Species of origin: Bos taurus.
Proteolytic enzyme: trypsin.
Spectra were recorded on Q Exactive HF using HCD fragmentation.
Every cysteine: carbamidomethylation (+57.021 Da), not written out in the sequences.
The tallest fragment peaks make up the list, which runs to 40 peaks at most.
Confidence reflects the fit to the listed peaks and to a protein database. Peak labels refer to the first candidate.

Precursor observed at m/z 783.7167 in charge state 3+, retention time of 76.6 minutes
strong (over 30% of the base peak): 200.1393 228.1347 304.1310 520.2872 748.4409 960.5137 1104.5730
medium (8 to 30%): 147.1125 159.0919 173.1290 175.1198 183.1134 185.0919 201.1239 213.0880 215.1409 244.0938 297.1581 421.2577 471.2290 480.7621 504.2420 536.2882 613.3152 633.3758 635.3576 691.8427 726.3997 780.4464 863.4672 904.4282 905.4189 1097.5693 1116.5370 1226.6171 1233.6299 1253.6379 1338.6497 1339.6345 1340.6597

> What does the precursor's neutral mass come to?
M = (m/z − 1.00728) × 3 = 2348.128 Da.

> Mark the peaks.
175.12 -> y1 +R | 421.26 -> y3 +FV | 536.29 -> y4 +D | 635.36 -> y5 +V | 748.44 -> y6 +L | 863.47 -> y7 +D | 960.51 -> y8 +P | 480.76 -> y8²⁺ | 1104.57 -> y10 +GS | 1233.63 -> y11 +E | 613.32 -> b6 | 726.40 -> b7 +L | 1116.54 -> b11 | 173.13 -> internal LS-CO | 183.11 -> internal LS-H2O | 185.09 -> internal SP | 201.12 -> internal LS | 213.09 -> internal PD

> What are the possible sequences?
{"IGHGTFLSSSEEGSPDLVDFVR": 0.99}
Looks chimeric with: NLNEDTTFLPFTR, charge 2, m/z 784.39; its peaks: 228.13 -> b2 | 520.29 -> y4 | 633.38 -> y5 | 780.45 -> y6 | 1097.57 -> y9 | 1226.62 -> y10 | 1340.66 -> y11